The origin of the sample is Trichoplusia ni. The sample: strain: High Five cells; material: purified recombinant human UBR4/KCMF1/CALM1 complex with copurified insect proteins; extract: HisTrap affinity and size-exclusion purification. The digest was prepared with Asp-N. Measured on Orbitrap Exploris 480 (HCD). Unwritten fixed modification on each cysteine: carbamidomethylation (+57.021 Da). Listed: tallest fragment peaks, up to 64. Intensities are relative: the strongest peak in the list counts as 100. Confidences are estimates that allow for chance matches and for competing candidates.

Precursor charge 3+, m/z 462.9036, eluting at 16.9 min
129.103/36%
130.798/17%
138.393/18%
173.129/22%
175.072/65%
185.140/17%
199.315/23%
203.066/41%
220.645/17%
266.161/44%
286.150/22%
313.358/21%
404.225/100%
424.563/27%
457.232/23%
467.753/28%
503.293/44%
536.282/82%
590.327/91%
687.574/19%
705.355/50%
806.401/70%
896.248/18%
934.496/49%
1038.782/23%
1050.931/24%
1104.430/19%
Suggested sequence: DSLHKTDSVQRT
Confidence in the match: 99%
PTMs: none | Elemental formula: C56H95N19O22 | Calculated monoisotopic mass: 1385.6899 Da | Precursor mass error: -0.7 ppm | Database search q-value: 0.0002 | Protein: F-actin monooxygenase (LOC113503945, A0A7E5WP12) | Taxon: Trichoplusia ni | Order not fixed by the main ion series: Q10-T12
Matched peaks: y3 404.225, y4 503.293, y5 590.327, y6 705.355, y7 806.401, y8 934.496, y8^2 467.753, y9^2 536.282, y11^3 424.563, b2 203.066, a2 175.072, precursor-NH3^3 457.232, HK internal 266.161